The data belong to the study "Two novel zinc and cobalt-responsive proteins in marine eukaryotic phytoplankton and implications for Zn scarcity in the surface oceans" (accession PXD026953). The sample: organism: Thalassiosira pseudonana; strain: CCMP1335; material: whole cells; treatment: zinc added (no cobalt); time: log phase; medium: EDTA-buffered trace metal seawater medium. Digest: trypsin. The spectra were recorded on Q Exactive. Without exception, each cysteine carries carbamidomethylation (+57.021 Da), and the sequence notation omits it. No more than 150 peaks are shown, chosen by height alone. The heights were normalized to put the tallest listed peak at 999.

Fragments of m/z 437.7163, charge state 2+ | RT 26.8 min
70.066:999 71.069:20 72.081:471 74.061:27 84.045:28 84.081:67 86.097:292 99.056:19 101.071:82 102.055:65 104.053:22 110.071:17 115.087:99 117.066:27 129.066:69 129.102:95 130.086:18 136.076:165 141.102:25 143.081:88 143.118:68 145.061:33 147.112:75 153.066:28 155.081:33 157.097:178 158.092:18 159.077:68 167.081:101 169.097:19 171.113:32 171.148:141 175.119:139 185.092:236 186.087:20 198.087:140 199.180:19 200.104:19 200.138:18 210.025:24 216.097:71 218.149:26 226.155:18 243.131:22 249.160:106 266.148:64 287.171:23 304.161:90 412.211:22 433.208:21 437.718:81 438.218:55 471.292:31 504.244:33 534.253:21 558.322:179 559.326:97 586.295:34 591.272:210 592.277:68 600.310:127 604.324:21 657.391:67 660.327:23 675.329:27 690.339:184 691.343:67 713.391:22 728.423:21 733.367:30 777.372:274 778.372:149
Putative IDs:
* PSVSAEER: 99%
Chemical formula: C35H59N11O15; Calculated monoisotopic mass: 873.4192 Da; Precursor mass error: -1.3 ppm; Explained intensity: 57%; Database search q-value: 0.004; Order taken from the database: none
Annotated peaks: 70.07 imm P; 71.07 imm P isotope; 72.08 imm V; 84.05 imm E-H2O; 102.06 imm E; 157.10 a2; 158.09 y1-NH3; 159.08 internal SA; 167.08 b2-H2O; 175.12 y1; 185.09 b2; 266.15 b3-H2O; 304.16 y2; 433.21 y3; 437.72 prec^2+; 438.22 prec^2+ isotope; 504.24 y4; 591.27 y5; 592.28 y5 isotope; 690.34 y6; 691.34 y6 isotope; 777.37 y7; 778.37 y7 isotope